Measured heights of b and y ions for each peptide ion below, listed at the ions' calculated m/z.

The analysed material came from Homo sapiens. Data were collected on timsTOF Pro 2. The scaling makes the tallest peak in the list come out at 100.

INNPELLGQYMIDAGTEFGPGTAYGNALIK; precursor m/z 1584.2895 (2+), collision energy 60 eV
[615.382,66] <y6>
[681.357,100] <b6>
[778.446,49] <y7>
[794.441,50] <b7>
[851.462,72] <b8>
[979.521,65] <b9>
[1007.552,9] <y10>
[1142.584,45] <b10>
[1273.625,54] <b11>
[1386.709,63] <b12>
[1501.736,39] <b13>
[1572.773,9] <b14>
[1595.806,9] <y16>

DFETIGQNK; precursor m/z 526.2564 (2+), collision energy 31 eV
[261.156,100] <y2>
[392.145,52] <b3>
[446.236,40] <y4>
[493.193,40] <b4>
[559.320,64] <y5>
[660.367,38] <y6>
[663.298,55] <b6>
[789.410,29] <y7>
[791.357,25] <b7>
[905.400,23] <b8>

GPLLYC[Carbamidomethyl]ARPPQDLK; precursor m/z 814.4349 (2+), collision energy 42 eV
[268.166,100] <b3>
[381.250,76] <b4>
[697.388,100] <y6>
[853.489,57] <y7>
[924.526,79] <y8>
[931.482,70] <b8>
[1028.535,98] <b9>
[1084.557,54] <y9>
[1247.620,70] <y10>
[1253.646,94] <b11>
[1360.704,26] <y11>
[1473.788,58] <y12>

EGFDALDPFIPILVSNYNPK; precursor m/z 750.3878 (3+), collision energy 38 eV
[358.208,100] <y3>
[635.315,8] <y5>
[722.347,65] <y6>
[748.315,60] <b7>
[821.415,41] <y7>
[845.368,24] <b8>
[934.499,46] <y8>
[992.436,31] <b9>
[1047.583,10] <y9>
[1144.636,43] <y10>

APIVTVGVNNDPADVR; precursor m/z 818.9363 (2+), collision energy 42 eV
[274.187,46] <y2>
[282.181,57] <b3>
[381.250,78] <b4>
[389.214,55] <y3>
[460.251,59] <y4>
[482.297,54] <b5>
[557.304,100] <y5>
[581.366,67] <b6>
[638.387,34] <b7>
[672.331,63] <y6>
[737.456,45] <b8>
[786.374,51] <y7>
[851.499,65] <b9>
[900.417,38] <y8>
[965.541,35] <b10>
[999.485,23] <y9>
[1056.507,97] <y10>
[1080.568,51] <b11>
[1155.575,83] <y11>
[1256.623,65] <y12>
[1355.691,48] <y13>
[1462.754,32] <b15>
[1468.775,40] <y14>

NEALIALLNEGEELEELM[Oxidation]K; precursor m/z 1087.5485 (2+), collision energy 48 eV
[428.214,73] <b4>
[541.298,53] <b5>
[665.317,100] <y5>
[725.419,75] <b7>
[907.444,34] <y7>
[1093.508,61] <y9>
[1336.594,21] <y11>

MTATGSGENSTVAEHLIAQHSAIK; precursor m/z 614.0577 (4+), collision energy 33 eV
[233.095,21] <b2>
[331.234,7] <y3>
[405.180,22] <b4>
[418.266,12] <y4>
[462.202,22] <b5>
[549.234,16] <b6>
[555.325,40] <y5>
[559.327,33] <y10²⁺>
[606.255,31] <b7>
[623.849,24] <y11²⁺>
[659.367,54] <y12²⁺>
[683.383,34] <y6>
[708.902,100] <y13²⁺>
[735.298,17] <b8>
[754.421,23] <y7>
[759.425,25] <y14²⁺>
[802.941,23] <y15²⁺>
[849.341,21] <b9>
[859.963,24] <y16²⁺>
[867.505,13] <y8>
[924.484,28] <y17²⁺>
[936.373,9] <b10>
[952.995,24] <y18²⁺>
[980.589,25] <y9>
[996.511,9] <y19²⁺>
[1025.022,40] <y20²⁺>
[1117.648,17] <y10>
[1246.690,12] <y11>
[1416.796,10] <y13>

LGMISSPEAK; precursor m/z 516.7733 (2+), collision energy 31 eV
[444.245,100] <y4>
[531.277,65] <y5>
[618.309,49] <y6>
[731.393,29] <y7>
[862.434,65] <y8>
[919.455,19] <y9>

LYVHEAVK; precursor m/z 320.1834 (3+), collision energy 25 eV
[246.181,32] <y2>
[277.155,41] <b2>
[292.164,88] <y5²⁺>
[317.218,100] <y3>
[341.698,94] <y6²⁺>
[446.261,62] <y4>
[583.320,67] <y5>
[642.325,21] <b5>
[682.388,39] <y6>
[845.452,5] <y7>

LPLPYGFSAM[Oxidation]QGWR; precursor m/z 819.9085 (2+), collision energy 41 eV
[324.228,44] <b3>
[546.278,44] <y4>
[584.344,34] <b5>
[693.314,44] <y5>
[764.351,57] <y6>
[788.434,51] <b7>
[851.383,49] <y7>
[1055.473,34] <y9>
[1218.536,37] <y10>
[1221.597,68] <b11>
[1315.589,100] <y11>

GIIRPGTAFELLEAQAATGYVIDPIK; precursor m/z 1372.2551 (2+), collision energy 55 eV
[357.250,77] <y3>
[440.298,75] <b4>
[472.277,78] <y4>
[585.361,100] <y5>
[684.429,32] <y6>
[695.420,44] <b7>
[766.457,81] <b8>
[1005.562,69] <y9>
[1076.599,52] <y10>
[1346.731,8] <y13>

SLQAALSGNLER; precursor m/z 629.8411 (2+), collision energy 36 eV
[329.182,41] <b3>
[400.219,45] <b4>
[417.246,32] <y3>
[471.256,29] <b5>
[531.289,36] <y4>
[584.340,14] <b6>
[588.310,21] <y5>
[675.342,78] <y6>
[728.394,23] <b8>
[788.426,100] <y7>
[842.437,21] <b9>
[859.463,51] <y8>
[930.500,60] <y9>
[955.521,15] <b10>
[1058.559,33] <y10>

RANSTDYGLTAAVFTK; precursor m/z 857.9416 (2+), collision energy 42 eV
[395.229,82] <y3>
[565.334,100] <y5>
[645.295,83] <b6>
[808.358,35] <b7>
[865.380,66] <b8>
[907.525,80] <y9>
[1150.549,39] <b11>
[1221.586,45] <b12>
[1320.654,34] <b13>
[1467.723,42] <b14>

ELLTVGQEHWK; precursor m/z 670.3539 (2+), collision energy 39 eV
[243.134,89] <b2>
[457.266,54] <b4>
[470.251,34] <y3>
[599.294,42] <y4>
[727.352,6] <y5>
[741.414,49] <b7>
[784.374,100] <y6>
[883.442,40] <y7>
[984.490,27] <y8>
[1097.574,35] <y9>
[1193.595,50] <b10>